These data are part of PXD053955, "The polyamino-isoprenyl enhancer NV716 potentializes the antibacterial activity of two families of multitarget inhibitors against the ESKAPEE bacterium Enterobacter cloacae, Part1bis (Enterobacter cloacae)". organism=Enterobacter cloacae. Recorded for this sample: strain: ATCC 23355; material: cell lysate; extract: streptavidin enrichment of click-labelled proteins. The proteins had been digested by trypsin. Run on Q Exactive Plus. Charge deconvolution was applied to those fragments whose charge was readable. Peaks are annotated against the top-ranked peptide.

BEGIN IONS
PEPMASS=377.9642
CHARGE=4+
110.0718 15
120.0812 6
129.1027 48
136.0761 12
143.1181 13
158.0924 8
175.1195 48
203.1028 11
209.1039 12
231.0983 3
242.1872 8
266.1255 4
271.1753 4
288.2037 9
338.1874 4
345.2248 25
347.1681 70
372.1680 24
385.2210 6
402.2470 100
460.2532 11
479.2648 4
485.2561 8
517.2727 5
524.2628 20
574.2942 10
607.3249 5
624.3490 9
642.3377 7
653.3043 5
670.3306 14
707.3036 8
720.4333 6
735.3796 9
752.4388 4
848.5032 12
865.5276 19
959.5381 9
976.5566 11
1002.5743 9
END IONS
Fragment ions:
175.1195 y1
288.2037 y2
345.2248 y3
402.2470 y4
242.1872 b2
848.5032 b7
976.5566 b8
158.0924 y1-NH3
271.1753 y2-NH3
385.2210 y4-NH3
959.5381 b8-NH3
266.1255 HQ internal
479.2648 EIVH internal
110.0718 immonium H
Rank 1: LKEIVHQQMGGLR (confidence 98%)
Formula: C65H113N21O18S
Calculated mass: 1507.8293 Da
Precursor error: -1.1 ppm
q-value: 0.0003
Species: Enterobacter cloacae
Residues the ladder does not order: L1-K2, E3-Q7